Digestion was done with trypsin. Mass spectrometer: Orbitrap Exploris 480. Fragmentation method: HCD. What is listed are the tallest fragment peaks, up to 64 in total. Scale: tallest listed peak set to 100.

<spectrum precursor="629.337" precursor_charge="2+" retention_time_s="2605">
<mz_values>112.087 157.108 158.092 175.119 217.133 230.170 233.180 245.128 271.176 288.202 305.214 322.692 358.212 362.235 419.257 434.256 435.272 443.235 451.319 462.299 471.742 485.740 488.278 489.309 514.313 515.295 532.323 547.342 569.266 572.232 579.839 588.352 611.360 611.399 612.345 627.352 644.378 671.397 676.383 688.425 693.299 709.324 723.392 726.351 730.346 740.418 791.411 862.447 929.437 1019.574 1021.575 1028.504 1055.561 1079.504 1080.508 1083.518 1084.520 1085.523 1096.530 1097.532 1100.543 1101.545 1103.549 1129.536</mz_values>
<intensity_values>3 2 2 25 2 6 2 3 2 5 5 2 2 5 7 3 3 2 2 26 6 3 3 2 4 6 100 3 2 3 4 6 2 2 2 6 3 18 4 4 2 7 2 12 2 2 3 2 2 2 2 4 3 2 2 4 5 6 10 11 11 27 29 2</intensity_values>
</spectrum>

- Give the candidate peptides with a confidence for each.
  [+304.2071]-GGC[+47.9847]RPFLR (90%)

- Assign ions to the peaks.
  {"112.087": "immonium R-NH3", "157.108": "y1-H2O+", "158.092": "y1-NH3+", "175.119": "y1+", "217.133": "internal PF-CO", "245.128": "internal PF", "271.176": "y2-NH3+", "288.202": "y2+", "305.214": "whole tag", "358.212": "internal PFL", "362.235": "b1+", "419.257": "b2+", "435.272": "y3+", "485.740": "b6++", "514.313": "y4-H2O+", "515.295": "y4-NH3+", "532.323": "y4+", "671.397": "y5-NH3+", "688.425": "y5+", "709.324": "b4-NH3+", "726.351": "b4+"}

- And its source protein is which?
  Tensin-1 (TNS1, Q9HBL0), residues 326 to 333.